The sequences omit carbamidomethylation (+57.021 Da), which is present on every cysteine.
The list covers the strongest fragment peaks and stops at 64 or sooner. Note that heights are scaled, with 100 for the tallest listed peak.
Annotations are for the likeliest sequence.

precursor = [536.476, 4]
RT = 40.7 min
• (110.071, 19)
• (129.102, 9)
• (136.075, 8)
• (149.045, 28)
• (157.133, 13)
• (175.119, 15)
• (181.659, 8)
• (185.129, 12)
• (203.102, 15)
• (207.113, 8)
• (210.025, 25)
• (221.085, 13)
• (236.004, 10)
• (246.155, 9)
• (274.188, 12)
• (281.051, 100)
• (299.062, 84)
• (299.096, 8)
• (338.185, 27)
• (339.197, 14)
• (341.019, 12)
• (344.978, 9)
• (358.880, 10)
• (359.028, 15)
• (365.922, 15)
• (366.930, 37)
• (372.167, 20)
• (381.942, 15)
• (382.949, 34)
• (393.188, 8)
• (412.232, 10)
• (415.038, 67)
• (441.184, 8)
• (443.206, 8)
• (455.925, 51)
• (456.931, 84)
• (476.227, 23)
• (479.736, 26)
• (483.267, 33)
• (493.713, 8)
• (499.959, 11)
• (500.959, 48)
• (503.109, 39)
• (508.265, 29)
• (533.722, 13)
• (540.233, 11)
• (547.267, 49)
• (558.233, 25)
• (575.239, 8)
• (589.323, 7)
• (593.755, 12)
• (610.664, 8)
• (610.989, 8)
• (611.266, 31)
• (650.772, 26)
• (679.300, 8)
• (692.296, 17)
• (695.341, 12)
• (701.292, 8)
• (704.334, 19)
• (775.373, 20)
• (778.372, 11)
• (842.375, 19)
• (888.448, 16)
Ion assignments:
175.119	y(1) +R
246.155	y(2) +A
393.188	y(3) +M[Oxidation]
540.233	y(4) +M[Oxidation]
611.266	y(5) +A
372.167	b(3) +AYH
443.206	b(4) +A
493.713	b(9)^2
558.233	b(10)^2 +E
593.755	b(11)^2 +A
650.772	b(12)^2 +N
701.292	b(13)^2 +T
476.227	y(4)-CH4SO
547.267	y(5)-CH4SO
692.296	b(13)-H2O^2
207.113	a(2)
110.071	immonium H
136.075	immonium Y
Best match: AYHAMSSTHEANTMAM[Oxidation]M[Oxidation]AR
Certainty: 0.95
Modifications: oxidation on M16 and oxidation on M17; Chemical formula: C85H135N27O30S4; Bonds covered: 12 of 18; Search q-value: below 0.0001; From protein: ESAT-6-like protein EsxH (esxH, P9WNK3); Taxon: Mycobacterium tuberculosis; Measured neutral mass: 2141.875 Da; Residues the ladder does not order: A1-H3, M5-H9

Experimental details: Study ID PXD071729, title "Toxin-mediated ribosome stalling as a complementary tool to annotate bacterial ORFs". The sample under study is from Mycobacterium tuberculosis H37Rv. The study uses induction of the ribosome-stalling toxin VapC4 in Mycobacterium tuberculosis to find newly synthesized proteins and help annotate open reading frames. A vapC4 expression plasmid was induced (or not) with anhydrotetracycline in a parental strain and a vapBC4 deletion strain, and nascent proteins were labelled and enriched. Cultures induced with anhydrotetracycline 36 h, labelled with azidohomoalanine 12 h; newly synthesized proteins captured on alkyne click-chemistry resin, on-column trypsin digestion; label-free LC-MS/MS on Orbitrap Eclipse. For digestion, trypsin was used. Instrument of acquisition: Orbitrap Eclipse.